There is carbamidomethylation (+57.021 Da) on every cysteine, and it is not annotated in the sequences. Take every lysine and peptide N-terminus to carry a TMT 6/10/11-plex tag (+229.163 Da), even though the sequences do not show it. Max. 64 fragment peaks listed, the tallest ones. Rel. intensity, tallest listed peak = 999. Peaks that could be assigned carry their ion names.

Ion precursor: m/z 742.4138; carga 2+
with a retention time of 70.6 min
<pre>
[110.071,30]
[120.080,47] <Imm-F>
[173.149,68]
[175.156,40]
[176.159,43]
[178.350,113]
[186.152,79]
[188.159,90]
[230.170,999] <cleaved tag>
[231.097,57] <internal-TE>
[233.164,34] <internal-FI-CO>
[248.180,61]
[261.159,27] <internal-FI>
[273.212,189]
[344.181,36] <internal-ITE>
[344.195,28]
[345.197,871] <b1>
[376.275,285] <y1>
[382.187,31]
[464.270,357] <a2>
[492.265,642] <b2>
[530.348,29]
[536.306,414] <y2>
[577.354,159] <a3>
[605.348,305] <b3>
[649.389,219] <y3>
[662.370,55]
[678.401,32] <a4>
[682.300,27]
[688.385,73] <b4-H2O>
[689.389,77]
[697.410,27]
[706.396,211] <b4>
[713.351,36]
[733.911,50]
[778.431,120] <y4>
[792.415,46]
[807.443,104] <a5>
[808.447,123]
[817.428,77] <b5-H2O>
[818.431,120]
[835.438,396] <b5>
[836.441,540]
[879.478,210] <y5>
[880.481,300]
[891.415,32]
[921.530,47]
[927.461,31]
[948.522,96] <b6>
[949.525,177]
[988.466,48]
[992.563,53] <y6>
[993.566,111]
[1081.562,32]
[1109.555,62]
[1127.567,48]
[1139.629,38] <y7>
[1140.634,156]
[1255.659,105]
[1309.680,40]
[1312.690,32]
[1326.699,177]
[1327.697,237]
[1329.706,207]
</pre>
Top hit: DFITEICK
ID confidence: high, 99%
Chemical formula: C61[13C]8H112N12[15N]2O19S
Monoisotopic mass: 1482.8158 Da
Intensity explained: 61%
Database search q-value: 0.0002
Protein match: Polyribonucleotide nucleotidyltransferase 1, mitochondrial (PNPT1, Q8TCS8)
Position in protein: 662-669
Measured neutral mass: 1482.813 Da
Stretches of unproven order: none

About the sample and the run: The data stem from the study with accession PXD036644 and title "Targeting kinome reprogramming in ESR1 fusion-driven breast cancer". Species listed for the study: Homo sapiens and Mus musculus. Sample details: material: patient-derived xenograft tumor; clinical group: ER-positive breast cancer; fraction: 04. Protease for the digest: trypsin. The instrument in this experiment was LTQ Orbitrap; ions were fragmented by HCD.